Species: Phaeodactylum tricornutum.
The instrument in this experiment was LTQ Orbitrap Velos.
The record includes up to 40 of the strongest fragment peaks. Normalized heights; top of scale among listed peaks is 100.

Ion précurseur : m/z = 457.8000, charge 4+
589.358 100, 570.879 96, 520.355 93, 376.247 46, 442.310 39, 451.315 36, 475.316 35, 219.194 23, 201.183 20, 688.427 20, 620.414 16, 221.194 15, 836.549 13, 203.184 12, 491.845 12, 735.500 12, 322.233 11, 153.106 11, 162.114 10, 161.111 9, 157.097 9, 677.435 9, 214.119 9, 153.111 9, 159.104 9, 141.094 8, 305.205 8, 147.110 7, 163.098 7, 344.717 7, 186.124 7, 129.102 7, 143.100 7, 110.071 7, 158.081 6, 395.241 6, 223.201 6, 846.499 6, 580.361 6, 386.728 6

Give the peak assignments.
451.315	y1+
442.310	y2++
491.845	y3++
520.355	y4++
570.879	y5++
620.414	y6++
677.435	y7++
376.247	b1+
475.316	b2+
589.358	b3+
688.427	b4+
846.499	b6+
129.102	internal GV-CO
157.097	internal GV
186.124	internal VN-CO
214.119	internal VN

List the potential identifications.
{"(+304.21)-AVNVTGVK(+304.21)K(+304.21)": 0.99}